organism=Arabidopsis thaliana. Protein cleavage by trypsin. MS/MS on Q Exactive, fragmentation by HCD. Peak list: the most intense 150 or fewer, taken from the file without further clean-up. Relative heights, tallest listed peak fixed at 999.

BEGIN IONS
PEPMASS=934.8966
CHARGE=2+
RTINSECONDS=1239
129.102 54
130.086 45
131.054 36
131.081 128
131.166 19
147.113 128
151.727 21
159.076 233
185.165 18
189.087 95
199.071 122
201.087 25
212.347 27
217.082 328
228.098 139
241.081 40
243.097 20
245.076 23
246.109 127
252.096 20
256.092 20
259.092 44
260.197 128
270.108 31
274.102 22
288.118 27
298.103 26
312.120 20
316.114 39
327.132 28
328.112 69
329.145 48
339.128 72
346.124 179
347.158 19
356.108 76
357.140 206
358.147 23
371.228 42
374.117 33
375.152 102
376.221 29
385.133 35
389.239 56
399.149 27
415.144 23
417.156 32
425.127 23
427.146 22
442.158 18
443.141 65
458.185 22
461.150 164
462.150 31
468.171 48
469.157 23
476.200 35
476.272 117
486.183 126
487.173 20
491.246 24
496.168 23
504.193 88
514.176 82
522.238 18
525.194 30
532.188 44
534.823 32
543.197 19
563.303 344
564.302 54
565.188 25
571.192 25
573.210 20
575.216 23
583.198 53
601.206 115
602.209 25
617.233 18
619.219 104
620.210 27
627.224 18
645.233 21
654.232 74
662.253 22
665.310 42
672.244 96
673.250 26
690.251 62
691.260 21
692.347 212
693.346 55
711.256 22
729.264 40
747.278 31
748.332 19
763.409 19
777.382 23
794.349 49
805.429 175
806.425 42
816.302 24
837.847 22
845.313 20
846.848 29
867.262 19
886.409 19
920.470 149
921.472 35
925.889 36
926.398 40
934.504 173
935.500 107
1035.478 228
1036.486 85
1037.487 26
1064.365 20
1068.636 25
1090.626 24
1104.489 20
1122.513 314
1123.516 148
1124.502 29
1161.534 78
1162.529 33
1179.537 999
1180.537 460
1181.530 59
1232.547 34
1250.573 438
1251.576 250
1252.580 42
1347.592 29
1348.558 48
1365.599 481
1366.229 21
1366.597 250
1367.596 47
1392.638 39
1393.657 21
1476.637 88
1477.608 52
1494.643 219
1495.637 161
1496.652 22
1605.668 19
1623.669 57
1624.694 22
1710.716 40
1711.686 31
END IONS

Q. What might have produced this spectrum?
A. SASEEDAGSDDLESSEIK, 99%

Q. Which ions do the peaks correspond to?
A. 129.102 y1-H2O, 130.086 y1-NH3, 131.081 a2, 147.113 y1, 159.076 b2, 189.087 int SE-CO, 199.071 int SE-H2O, 217.082 int SE, 228.098 b3-H2O, 241.081 int EE-H2O, 245.076 int ED, 246.109 b3, 259.092 int EE, 260.197 y2, 270.108 int ASE-H2O, 288.118 int ASE, 298.103 int EDA-H2O, 316.114 int EDA, 328.112 int SEE-H2O, 346.124 int SEE, 347.158 a4, 356.108 int EED-H2O, 357.140 b4-H2O, 358.147 b4-H2O M+1, 371.228 y3-H2O, 374.117 int EED, 375.152 b4, 389.239 y3, 461.150 int SEED, 462.150 int SEED M+1, 476.200 a5, 476.272 y4, 486.183 b5-H2O, 504.193 b5, 563.303 y5, 564.302 y5 M+1, 601.206 b6-H2O, 602.209 b6-H2O M+1, 619.219 b6, 672.244 b7-H2O, 673.250 b7-H2O M+1, 690.251 b7, 691.260 b7 M+1, 692.347 y6, 693.346 y6 M+1, 729.264 b8-H2O, 747.278 b8, 805.429 y7, 816.302 b9-H2O, 925.889 p-H2O^2+, 926.398 p-H2O^2+ M+1, 1035.478 y9, 1036.486 y9 M+1, 1037.487 y9 M+2, 1064.365 b11, 1122.513 y10, 1123.516 y10 M+1, 1161.534 y11-H2O, 1162.529 y11-H2O M+1, 1179.537 y11, 1180.537 y11 M+1, 1250.573 y12, 1251.576 y12 M+1, 1252.580 y12 M+2, 1347.592 y13-H2O, 1365.599 y13, 1366.597 y13 M+1, 1367.596 y13 M+2, 1476.637 y14-H2O, 1477.608 y14-NH3, 1494.643 y14, 1495.637 y14 M+1, 1496.652 y14 M+2, 1605.668 y15-H2O, 1710.716 y16

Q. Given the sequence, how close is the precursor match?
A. Computed m/z 934.8976, giving -1.1 ppm error.

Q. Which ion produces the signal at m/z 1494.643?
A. Peak at m/z 1494.643, assigned y14: the last 14 residues (EDAGSDDLESSEIK), charge 1+.

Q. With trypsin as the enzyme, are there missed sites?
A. Zero missed sites.

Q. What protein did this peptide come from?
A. DUF7880 domain-containing protein (At2g26340, F4IUI9), residues 227 to 244 (not unique: other genes encoding it, 1).